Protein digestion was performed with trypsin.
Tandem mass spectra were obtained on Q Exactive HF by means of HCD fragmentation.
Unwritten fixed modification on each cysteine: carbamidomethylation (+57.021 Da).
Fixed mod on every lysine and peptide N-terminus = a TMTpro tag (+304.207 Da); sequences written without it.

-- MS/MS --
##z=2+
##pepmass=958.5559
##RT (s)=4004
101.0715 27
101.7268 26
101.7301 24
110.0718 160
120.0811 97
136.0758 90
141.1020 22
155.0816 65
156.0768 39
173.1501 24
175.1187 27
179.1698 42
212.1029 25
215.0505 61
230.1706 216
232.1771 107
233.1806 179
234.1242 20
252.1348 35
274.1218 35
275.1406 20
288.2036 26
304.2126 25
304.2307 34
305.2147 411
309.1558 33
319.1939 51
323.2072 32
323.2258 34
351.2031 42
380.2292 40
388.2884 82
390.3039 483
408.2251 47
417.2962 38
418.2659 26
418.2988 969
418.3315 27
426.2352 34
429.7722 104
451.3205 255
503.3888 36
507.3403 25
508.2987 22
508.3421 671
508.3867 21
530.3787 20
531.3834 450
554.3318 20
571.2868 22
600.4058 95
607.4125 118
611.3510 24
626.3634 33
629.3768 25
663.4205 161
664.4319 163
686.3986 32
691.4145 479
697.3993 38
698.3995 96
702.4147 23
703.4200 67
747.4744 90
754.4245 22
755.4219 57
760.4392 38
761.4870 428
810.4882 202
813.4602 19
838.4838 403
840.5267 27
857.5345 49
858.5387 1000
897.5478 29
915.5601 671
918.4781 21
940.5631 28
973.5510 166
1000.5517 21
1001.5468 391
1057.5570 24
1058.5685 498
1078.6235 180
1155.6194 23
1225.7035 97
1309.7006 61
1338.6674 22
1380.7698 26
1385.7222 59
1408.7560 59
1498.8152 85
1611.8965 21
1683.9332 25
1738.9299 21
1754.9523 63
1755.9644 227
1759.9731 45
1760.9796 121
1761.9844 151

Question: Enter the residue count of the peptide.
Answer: Peptide length = 12 residues.

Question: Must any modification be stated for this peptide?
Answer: No, none.

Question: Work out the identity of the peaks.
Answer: 451.3205 y1, 508.3421 y2, 607.4125 y3, 664.4319 y4, 761.4870 y5, 858.5387 y6, 429.7722 y6++, 915.5601 y7, 1078.6235 y8, 1225.7035 y9, 1385.7222 y10, 1498.8152 y11, 418.2988 b1, 531.3834 b2, 691.4145 b3, 838.4838 b4, 1001.5468 b5, 1058.5685 b6, 1155.6194 b7, 1309.7006 b9, 1408.7560 b10, 390.3039 a1, 503.3888 a2, 663.4205 a3, 810.4882 a4, 973.5510 a5, 1380.7698 a10, 155.0816 GP internal, 252.1348 GPP internal, 274.1218 LC internal, 309.1558 GPPG internal, 351.2031 PPGV internal, 408.2251 PPGVG internal, 120.0811 imm F, 136.0758 imm Y, 305.2147 tag ion

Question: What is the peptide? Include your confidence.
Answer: {"ILCFYGPPGVGK": "99%"}